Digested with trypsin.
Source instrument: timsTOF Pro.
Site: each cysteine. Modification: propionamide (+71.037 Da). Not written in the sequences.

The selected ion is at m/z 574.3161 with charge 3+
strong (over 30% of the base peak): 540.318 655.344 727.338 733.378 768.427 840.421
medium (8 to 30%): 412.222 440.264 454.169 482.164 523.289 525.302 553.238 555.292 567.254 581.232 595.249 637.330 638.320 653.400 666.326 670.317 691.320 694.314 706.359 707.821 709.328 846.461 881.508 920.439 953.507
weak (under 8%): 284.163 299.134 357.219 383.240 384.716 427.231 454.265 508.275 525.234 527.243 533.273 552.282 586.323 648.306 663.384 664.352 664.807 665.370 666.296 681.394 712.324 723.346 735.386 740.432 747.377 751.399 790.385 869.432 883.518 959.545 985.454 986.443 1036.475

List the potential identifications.
DIKPSNLLLGDDGHVK
Posterior probability: 0.99
Lower-ranked matches: none

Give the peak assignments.
m/z 299.134: internal-PSN
m/z 357.219: b3
m/z 383.240: y3
m/z 384.716: b7²⁺
m/z 412.222: internal-PSNL
m/z 427.231: internal-KPSN
m/z 440.264: y4
m/z 454.265: b4
m/z 523.289: b5-H2O
m/z 525.302: internal-PSNLL
m/z 555.292: y5
m/z 637.330: b6-H2O
m/z 638.320: b6-NH3
m/z 655.344: b6
m/z 670.317: y6
m/z 709.328: y7-H2O
m/z 727.338: y7
m/z 740.432: a7
m/z 751.399: b7-NH3
m/z 768.427: b7
m/z 840.421: y8
m/z 881.508: b8
m/z 953.507: y9

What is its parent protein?
Calcium/calmodulin-dependent protein kinase kinase 1 (CAMKK1, Q8N5S9), residues 275 to 290.